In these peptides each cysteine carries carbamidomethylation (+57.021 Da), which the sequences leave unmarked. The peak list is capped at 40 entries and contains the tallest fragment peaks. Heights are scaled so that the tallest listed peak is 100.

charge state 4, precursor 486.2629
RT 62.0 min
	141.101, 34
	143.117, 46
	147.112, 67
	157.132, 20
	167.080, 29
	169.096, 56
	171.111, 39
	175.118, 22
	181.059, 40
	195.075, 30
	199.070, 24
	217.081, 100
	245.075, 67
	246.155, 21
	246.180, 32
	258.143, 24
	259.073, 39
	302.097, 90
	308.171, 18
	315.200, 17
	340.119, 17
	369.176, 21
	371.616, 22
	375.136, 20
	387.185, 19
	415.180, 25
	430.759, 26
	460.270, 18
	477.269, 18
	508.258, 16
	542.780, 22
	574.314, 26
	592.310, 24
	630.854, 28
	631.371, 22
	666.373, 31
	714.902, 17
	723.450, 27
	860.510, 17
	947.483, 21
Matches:
1) DEGIVPALESAHAVAHVVK: near certain, 99%
Mods: none
Monoisotopic mass: 1941.0320 Da
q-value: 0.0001
Observed mass: 1941.022 Da
Identified fragments:
141.101,internal PA-CO
143.117,internal GI-CO
147.112,y1
169.096,internal PA
171.111,internal GI
217.081,a2
245.075,b2
246.180,y2
302.097,b3
308.171,internal HAV
387.185,a4
415.180,b4
430.759,y8++
574.314,y11++
630.854,y12++
666.373,y13++
714.902,y14++
723.450,y7
860.510,y8

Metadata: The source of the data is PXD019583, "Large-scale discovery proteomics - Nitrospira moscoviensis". Sampled organism(s): Nitrospira moscoviensis. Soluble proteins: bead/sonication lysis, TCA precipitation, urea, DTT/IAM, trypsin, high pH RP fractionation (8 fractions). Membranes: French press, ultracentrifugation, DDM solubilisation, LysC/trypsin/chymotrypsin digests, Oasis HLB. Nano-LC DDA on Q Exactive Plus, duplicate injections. Recorded for this sample: run type: fraction series; strain: M-1; genome: NZ_CP011801.1; material: cells; medium: NOB mineral salts medium with nitrite; setting: membrane bioreactor, steady state; extract: soluble protein fraction, high pH reversed-phase fractionated; fraction: high pH fraction 4. The peptides result from digestion with trypsin.